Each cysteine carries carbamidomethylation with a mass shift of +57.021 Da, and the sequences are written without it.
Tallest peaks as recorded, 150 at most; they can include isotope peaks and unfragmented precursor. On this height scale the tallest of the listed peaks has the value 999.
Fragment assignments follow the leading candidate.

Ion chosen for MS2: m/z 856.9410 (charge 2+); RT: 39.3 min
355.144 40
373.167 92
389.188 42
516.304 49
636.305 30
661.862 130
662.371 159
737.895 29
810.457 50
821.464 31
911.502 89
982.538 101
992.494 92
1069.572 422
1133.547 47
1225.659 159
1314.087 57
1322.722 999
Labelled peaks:
661.862  y13 2+
810.457  y7
911.502  y8
982.538  y9
1069.572  y10
1225.659  y12
1322.722  y13
Putative IDs:
  MASTPGVSATFFNALAK, 0.90
Modified residues: none; Chemical formula: C77H121N19O23S; Calculated mass: 1711.8603 Da; Mass error: +4.1 ppm; Backbone bonds with an ion: 6 of 16; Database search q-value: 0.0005; Order not fixed by the main ion series: M1-T4, G6-V7, F11-K17

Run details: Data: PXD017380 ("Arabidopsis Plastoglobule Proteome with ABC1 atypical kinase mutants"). Taxonomy: Arabidopsis thaliana. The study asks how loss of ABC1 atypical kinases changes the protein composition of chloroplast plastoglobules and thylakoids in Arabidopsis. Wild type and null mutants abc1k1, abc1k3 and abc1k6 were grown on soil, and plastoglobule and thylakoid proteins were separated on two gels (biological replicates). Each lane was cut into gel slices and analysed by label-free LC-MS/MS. The sample: strain: Col-0; time: 2.5 weeks growth; medium: soil, 16 hour photoperiod. Digestion was done with trypsin. Data were collected on Q Exactive.